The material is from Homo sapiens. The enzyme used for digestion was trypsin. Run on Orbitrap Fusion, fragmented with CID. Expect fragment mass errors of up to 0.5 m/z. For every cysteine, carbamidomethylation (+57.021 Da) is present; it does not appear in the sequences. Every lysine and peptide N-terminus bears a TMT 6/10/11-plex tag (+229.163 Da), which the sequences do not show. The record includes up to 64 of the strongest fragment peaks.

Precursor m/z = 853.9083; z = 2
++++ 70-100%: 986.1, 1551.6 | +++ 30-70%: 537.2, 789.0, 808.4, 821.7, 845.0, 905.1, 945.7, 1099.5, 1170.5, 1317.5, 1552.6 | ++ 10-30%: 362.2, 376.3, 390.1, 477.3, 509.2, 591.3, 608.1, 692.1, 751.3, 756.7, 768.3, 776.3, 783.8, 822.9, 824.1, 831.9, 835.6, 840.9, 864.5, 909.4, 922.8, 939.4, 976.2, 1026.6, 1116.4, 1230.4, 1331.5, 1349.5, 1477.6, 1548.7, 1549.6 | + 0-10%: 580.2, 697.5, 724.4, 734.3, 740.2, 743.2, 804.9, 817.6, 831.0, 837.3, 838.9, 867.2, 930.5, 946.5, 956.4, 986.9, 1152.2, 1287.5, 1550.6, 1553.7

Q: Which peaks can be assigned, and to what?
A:
a1: 362.2
y1: 376.3
b1: 390.1
y2: 477.3
a2: 509.2
b2: 537.2
a3: 580.2
y3: 591.3
b3: 608.1
y4-NH3: 734.3
a4: 740.2
y4: 751.3
b4: 768.3
b5-H2O: 837.3
prec-H2O²⁺: 845.0
y6: 939.4
b6: 956.4
y7: 1099.5
b7: 1116.4
y8: 1170.5
b8: 1230.4
y9: 1317.5
b9: 1331.5

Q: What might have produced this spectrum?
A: {"CFACSTCNTK": "firm, 99%"}

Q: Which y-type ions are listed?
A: y1, y2, y3, y4, y6, y7, y8 and y9.

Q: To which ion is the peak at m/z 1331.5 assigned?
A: The peak at m/z 1331.5 comes from b9, that is, the first 9 residues (CFACSTCNT), charge 1+.

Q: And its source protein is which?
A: LIM and senescent cell antigen-like-containing domain protein 1 (LIMS1, P48059), residues 275 to 284.

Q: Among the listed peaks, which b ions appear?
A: b1, b2, b3, b4, b6, b7, b8 and b9.